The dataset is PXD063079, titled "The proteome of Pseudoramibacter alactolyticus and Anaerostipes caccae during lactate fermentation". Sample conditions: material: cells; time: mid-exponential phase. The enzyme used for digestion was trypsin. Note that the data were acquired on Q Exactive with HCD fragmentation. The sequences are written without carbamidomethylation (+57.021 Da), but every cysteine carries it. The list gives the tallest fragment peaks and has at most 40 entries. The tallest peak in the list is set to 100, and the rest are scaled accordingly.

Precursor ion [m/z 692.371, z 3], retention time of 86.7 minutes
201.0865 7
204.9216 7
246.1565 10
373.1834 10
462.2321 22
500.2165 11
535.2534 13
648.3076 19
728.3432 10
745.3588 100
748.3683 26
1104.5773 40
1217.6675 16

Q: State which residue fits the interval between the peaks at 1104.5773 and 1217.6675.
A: That is a gap of 113.0902, so it matches leucine or isoleucine (L/I) (residue mass 113.0841).

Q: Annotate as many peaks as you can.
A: 246.1565: y2 +AR | 462.2321: y4 +SE | 648.3076: y5 +W | 745.3588: y6 +P | 373.1834: y6(2+) | 535.2534: b4 | 748.3683: b6 +NV | 1104.5773: b9 +IKD | 1217.6675: b10 +L | 728.3432: y6-NH3 | 201.0865: EA internal | 500.2165: PWSE internal

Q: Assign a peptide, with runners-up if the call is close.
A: (pyro)-QYFINVIKDLIPWSEAR
How sure: 0.99

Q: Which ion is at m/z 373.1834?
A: m/z 373.1834 is due to y6(2+), that is, the last 6 residues (PWSEAR), charge 2+.

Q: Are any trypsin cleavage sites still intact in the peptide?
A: The sequence shows 1: after K8.

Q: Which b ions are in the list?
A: b4, b6, b9 and b10.

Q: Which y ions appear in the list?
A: y2, y4, y5 and y6.